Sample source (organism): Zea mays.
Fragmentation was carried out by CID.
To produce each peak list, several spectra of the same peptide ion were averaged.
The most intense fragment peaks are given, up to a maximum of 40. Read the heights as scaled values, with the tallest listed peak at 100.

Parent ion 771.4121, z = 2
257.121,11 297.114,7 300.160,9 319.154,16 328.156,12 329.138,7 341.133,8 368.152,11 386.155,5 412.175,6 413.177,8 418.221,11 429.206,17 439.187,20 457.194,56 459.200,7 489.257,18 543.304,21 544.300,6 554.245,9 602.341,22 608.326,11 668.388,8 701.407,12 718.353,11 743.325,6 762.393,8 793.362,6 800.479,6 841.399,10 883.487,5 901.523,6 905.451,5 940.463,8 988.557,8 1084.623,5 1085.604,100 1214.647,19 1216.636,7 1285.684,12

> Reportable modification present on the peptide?
Yes, report deamidation on N15.

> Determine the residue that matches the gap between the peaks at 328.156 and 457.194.
Delta = 129.038; match: glutamate (E) (residue mass 129.043).

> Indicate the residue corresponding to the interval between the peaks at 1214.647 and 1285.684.
The match is alanine (A): gap 71.037, residue mass 71.037.

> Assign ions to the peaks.
319.154 y3 +N[Deamidated]GK
418.221 y4 +V
489.257 y5 +A
602.341 y6 +L
701.407 y7 +V
800.479 y8 +V
901.523 y9 +T
988.557 y10 +S
1085.604 y11 +P
543.304 y11^2
1214.647 y12 +E
1285.684 y13 +A
257.121 b4
328.156 b5 +A
457.194 b6 +E
554.245 b7 +P
841.399 b10 +STV
940.463 b11 +V
439.187 b6-H2O
300.160 a5
429.206 a6
762.393 precursor-H2O^2
329.138 internal-GAAE

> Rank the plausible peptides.
GAGAAEPSTVVLAVN[Deamidated]GK
Conf.: secure

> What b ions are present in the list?
b4, b5, b6, b7, b10 and b11.

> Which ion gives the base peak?
m/z 1085.604 is due to y11, that is, the last 11 residues (PSTVVLAVNGK), charge 1+.